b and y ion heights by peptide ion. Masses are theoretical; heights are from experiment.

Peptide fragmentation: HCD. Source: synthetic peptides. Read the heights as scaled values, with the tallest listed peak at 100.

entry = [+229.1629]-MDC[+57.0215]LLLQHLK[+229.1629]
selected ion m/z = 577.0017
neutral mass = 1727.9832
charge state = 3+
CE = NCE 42
Mass,I,annotation
313.71,21,y3++
361.21,9,b1
376.28,96,y1
476.24,44,b2
489.36,100,y2
626.42,46,y3
636.27,95,b3
749.35,91,b4
754.48,9,y4
862.44,62,b5
867.56,7,y5
975.52,16,b6
980.65,2,y6
1103.58,6,b7

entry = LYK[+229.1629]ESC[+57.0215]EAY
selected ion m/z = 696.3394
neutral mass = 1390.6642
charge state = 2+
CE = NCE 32
Mass,I,annotation
182.08,70,y1
253.12,32,y2
277.15,11,b2
425.75,10,b5++
505.76,7,b6++
570.28,16,b7++
605.80,11,b8++
634.41,80,b3
763.46,100,b4
850.49,69,b5
1010.52,36,b6
1115.52,46,y7
1139.56,38,b7
1278.59,9,y8

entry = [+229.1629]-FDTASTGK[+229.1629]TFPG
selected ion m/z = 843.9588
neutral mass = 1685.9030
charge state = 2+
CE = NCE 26
Mass,I,annotation
173.09,2,y2
320.16,1,y3
377.24,4,b1
492.27,16,b2
593.31,4,b3
633.86,10,b8++
664.35,5,b4
684.38,22,b9++
751.38,3,b5
757.92,100,b10++
806.44,4,b11++
852.43,3,b6
909.45,1,b7
936.54,3,y7
1023.57,7,y8
1094.60,3,y9
1195.65,14,y10
1310.68,5,y11
1367.76,1,b9
1514.83,1,b10

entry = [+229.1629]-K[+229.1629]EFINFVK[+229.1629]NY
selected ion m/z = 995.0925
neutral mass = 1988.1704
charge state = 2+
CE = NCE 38
Mass,I,annotation
182.08,17,y1
545.84,45,b5++
587.43,100,b1
619.37,29,b6++
653.38,100,y3
668.91,11,b7++
716.47,97,b2
752.45,34,y4
847.53,60,b8++
863.54,79,b3
899.52,18,y5
904.56,53,b9++
976.62,48,b4
1013.56,31,y6
1090.67,78,b5
1126.65,18,y7
1237.73,59,b6
1273.71,12,y8
1336.80,44,b7
1402.76,17,y9

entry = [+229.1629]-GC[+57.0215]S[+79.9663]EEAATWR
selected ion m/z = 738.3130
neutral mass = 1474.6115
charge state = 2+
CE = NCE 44
Mass,I,annotation
175.12,100,y1
287.19,29,b1
361.20,21,y2
447.22,21,b2
462.25,13,y3
533.28,11,y4
604.32,34,y5
733.36,15,y6
862.41,6,y7
872.31,3,b5

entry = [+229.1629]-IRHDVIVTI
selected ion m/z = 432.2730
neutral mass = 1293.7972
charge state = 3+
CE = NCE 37
Mass,I,annotation
132.10,14,y1
233.15,9,y2
318.71,2,b3++
376.22,100,b4++
425.76,48,b5++
482.30,39,b6++
499.36,1,b2
531.83,8,b7++
751.44,6,b4
850.51,7,b5
963.59,4,b6

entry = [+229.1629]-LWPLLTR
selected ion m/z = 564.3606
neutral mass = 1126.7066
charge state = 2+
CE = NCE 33
Mass,I,annotation
175.12,100,y1
276.17,8,y2
300.20,9,y5++
343.25,97,b1
389.25,4,y3
502.33,5,y4
529.33,75,b2
599.39,70,y5
626.39,4,b3
739.47,48,b4
785.47,64,y6
852.55,30,b5
953.60,21,b6

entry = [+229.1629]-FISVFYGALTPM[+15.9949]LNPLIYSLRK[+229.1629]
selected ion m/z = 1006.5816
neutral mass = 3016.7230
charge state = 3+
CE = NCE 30
Mass,I,annotation
376.28,55,y1
377.24,36,b1
490.32,45,b2
577.35,27,b3
609.89,45,y8++
666.91,18,y9++
676.42,64,b4
823.49,64,b5
845.50,100,y12++
895.56,18,y5
896.02,45,y13++
952.57,55,y14++
986.55,36,b6
1016.59,73,y16++
1043.58,45,b7
1098.13,45,y17++
1114.61,64,b8
1171.66,64,y18++
1218.78,73,y8
1227.70,55,b9
1264.71,27,y20++
1328.75,100,b10
1332.82,36,y9
1689.99,18,y12

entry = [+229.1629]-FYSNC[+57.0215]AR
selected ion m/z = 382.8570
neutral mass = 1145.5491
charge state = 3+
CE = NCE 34
Mass,I,annotation
175.12,97,y1
246.16,26,y2
406.19,60,y3
520.23,35,y4
540.30,81,b2
607.26,100,y5

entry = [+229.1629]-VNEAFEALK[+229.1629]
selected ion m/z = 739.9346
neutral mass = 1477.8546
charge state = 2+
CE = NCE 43
Mass,I,annotation
329.24,85,b1
376.28,100,y1
443.28,41,b2
489.36,35,y2
560.40,39,y3
572.32,66,b3
643.36,51,b4
689.44,18,y4
790.43,26,b5
836.51,15,y5
907.55,13,y6
919.47,43,b6
990.51,25,b7
1036.59,4,y7
1103.59,7,b8
1150.63,10,y8

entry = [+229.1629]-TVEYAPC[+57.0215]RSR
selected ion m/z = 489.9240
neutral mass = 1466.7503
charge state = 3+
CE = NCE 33
Mass,I,annotation
175.12,14,y1
209.63,2,y3++
262.15,6,y2
331.22,5,b1
338.17,28,y5++
373.69,10,y6++
418.25,2,y3
430.29,15,b2
455.22,94,y7++
519.74,5,y8++
559.33,100,b3
569.28,10,y9++
578.28,3,y4
603.81,6,b8++
647.33,10,b9++
675.34,19,y5
722.39,44,b4
793.43,15,b5